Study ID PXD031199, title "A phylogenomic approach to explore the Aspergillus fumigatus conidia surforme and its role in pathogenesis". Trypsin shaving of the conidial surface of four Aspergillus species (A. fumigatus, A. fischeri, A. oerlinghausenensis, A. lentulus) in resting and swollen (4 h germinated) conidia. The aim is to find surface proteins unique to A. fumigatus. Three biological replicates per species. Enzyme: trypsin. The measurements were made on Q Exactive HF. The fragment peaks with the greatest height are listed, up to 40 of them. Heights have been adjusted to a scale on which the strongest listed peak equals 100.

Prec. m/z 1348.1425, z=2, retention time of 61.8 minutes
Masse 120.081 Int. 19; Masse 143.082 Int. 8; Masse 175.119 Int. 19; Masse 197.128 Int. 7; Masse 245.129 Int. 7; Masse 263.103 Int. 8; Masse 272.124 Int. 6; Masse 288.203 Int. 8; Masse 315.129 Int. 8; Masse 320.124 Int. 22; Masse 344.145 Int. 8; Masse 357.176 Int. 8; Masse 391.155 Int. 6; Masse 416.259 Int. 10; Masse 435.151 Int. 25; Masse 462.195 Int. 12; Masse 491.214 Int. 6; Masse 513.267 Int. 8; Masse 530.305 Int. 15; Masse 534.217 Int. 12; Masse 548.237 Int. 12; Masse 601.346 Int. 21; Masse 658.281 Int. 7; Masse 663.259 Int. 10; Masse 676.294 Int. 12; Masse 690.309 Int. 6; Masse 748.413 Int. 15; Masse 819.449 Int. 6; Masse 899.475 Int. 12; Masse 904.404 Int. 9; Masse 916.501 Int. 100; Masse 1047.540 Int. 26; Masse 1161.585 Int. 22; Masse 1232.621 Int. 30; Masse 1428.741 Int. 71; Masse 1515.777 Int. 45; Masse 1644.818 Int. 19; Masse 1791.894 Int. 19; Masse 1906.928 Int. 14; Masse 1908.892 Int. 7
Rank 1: AAVDGFDLDFESPVANMPAFANQLR
ID confidence: secure
Mods: none | Precursor mass error: -1.6 ppm | Intensity explained: 87% | Bonds covered: 19 of 24 | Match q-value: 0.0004 | Protein match: chitinase (AFUA_7G05140, Q4WGI4)
Peak annotations: 175.119 -> y1 | 288.203 -> y2 | 416.259 -> y3 | 530.305 -> y4 | 601.346 -> y5 | 748.413 -> y6 | 819.449 -> y7 | 916.501 -> y8 | 1047.540 -> y9 | 1161.585 -> y10 | 1232.621 -> y11 | 1428.741 -> y13 | 1515.777 -> y14 | 1644.818 -> y15 | 1791.894 -> y16 | 1906.928 -> y17 | 143.082 -> b2 | 357.176 -> b4 | 676.294 -> b7 | 904.404 -> b9 | 899.475 -> y8-NH3 | 658.281 -> b7-H2O | 197.128 -> internal PV | 263.103 -> internal FD | 272.124 -> internal VDG | 320.124 -> internal DGF | 344.145 -> internal DLD | 435.151 -> internal DGFD | 491.214 -> internal FDLD | 120.081 -> immonium F